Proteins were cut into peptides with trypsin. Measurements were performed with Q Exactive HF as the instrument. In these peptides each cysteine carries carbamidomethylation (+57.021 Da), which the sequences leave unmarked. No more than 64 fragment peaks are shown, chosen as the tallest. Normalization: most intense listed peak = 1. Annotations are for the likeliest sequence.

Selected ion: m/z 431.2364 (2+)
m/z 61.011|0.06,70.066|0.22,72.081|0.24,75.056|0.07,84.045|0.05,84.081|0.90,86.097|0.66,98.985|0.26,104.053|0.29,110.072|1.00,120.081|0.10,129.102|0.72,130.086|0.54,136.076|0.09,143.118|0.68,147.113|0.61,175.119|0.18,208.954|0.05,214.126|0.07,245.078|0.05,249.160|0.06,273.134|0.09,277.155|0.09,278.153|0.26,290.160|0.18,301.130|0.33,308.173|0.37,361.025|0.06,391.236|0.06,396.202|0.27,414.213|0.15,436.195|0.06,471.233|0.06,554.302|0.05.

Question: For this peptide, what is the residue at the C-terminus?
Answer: It is lysine (K).

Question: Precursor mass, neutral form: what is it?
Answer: 860.458 Da = 2 × (m/z − 1.00728).

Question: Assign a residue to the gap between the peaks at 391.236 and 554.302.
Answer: Observed 163.066, residue mass 163.063, matched to tyrosine (Y).

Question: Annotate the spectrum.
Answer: {"y1": 147.113, "y2": 278.153, "y3": 391.236, "y4": 554.302, "b3": 308.173, "b4": 471.233, "y1-H2O": 129.102, "y1-NH3": 130.086, "b3-H2O": 290.160, "a2": 143.118, "YL-CO internal": 249.160, "HY-CO internal": 273.134, "YL internal": 277.155, "HY internal": 301.130, "IHY internal": 414.213, "imm(K-NH3)": 84.081, "imm(L/I)": 86.097, "imm(M)": 104.053, "imm(H)": 110.072, "imm(Y)": 136.076}

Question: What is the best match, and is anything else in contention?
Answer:
  GIHYLMK (high)

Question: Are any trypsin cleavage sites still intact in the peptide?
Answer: Count: 0.